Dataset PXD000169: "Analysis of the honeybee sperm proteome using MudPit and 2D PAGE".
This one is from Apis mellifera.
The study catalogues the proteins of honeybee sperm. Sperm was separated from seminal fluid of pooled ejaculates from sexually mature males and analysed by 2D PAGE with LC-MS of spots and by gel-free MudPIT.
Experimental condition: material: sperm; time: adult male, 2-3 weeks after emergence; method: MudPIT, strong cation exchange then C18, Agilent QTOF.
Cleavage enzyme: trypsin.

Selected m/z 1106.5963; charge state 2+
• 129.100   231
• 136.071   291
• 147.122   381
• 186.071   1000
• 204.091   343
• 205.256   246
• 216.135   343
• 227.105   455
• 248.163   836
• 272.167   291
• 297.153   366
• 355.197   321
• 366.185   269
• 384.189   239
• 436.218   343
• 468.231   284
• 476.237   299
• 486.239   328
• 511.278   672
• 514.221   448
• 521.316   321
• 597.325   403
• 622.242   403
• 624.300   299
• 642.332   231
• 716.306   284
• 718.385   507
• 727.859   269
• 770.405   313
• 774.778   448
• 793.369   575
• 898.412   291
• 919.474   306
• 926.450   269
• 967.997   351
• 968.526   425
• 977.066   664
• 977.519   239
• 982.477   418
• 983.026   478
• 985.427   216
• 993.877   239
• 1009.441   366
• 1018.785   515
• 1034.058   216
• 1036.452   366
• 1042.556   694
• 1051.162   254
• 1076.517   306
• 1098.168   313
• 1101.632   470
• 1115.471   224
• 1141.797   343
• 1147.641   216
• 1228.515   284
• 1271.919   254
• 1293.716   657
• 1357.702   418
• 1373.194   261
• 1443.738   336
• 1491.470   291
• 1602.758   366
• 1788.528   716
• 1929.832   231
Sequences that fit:
1. KMPEGVKPDVLVGSGELDLTK [99%]
Mods: none
Elemental formula: C97H166N24O32S
Error: -1.8 ppm
Protein: Uncharacterized protein LOC102655422 (LOC102655422, A0A7M7SS01)
Organism: Apis mellifera
Marked peaks: y1-H2O at 129.100, y2 at 248.163, b4-H2O at 468.231, b4 at 486.239, b6-H2O at 624.300, b6 at 642.332, y6 at 718.385, b7 at 770.405, y9 at 919.474, b18++ at 926.450, y19-H2O++ at 967.997, y19-NH3++ at 968.526, y19++ at 977.066, b9 at 982.477, b19++ at 983.026, y20-NH3++ at 1034.058, y20++ at 1042.556, b12 at 1293.716